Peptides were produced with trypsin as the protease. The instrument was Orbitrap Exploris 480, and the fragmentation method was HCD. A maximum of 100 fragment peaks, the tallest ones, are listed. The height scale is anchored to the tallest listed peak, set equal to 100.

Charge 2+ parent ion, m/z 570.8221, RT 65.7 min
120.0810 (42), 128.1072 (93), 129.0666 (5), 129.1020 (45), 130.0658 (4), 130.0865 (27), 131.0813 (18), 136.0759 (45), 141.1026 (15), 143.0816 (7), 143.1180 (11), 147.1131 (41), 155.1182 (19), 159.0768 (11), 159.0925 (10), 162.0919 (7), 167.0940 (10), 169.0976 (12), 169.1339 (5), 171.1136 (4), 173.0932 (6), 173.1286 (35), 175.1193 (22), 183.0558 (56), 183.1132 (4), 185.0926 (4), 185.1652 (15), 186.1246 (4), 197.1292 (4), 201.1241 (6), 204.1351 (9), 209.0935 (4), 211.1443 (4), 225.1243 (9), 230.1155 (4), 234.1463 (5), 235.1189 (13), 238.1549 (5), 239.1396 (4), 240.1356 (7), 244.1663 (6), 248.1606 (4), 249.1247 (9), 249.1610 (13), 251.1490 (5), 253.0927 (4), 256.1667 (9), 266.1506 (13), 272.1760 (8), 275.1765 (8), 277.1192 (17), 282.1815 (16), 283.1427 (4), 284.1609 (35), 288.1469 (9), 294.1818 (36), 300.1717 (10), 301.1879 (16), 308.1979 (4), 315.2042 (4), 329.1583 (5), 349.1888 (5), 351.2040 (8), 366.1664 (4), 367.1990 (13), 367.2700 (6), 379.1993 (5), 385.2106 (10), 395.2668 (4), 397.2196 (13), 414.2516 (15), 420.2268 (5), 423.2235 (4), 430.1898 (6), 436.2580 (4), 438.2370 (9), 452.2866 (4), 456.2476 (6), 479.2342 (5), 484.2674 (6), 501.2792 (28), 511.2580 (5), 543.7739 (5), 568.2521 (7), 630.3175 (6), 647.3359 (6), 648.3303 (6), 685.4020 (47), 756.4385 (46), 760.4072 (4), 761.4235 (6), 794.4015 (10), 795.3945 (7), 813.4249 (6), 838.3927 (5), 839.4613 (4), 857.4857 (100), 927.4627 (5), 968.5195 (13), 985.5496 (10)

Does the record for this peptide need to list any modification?
Yes. The peptide carries the following: acetylation on the N-terminus.

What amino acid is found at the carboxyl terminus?
Arginine (R).

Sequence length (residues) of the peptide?
11 amino acid residues.

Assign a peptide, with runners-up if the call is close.
[+42.0106]-LQTALASPAAR - 85%

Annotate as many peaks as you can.
y1 +R (175.1193); y4 +PAA (414.2516); y5 +S (501.2792); y7 +LA (685.4020); y8 +A (756.4385); y9 +T (857.4857); y10 +Q (985.5496); b2 +[+42.0106]-LQ (284.1609); b3 +T (385.2106); b4 +A (456.2476); y3-NH3 (300.1717); y4-NH3 (397.2196); y10-NH3 (968.5195); y10-H2O++ (484.2674); b2-H2O (266.1506); b3-H2O (367.1990); b4-H2O (438.2370); a1 (128.1072); a2 (256.1667); PAA internal (240.1356)

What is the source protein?
Ecdysteroid 22-phosphate (eck, Q0PCR8), residues 211 to 221.

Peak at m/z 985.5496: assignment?
The peak at m/z 985.5496 is y10: the last 10 residues (QTALASPAAR), charge 1+.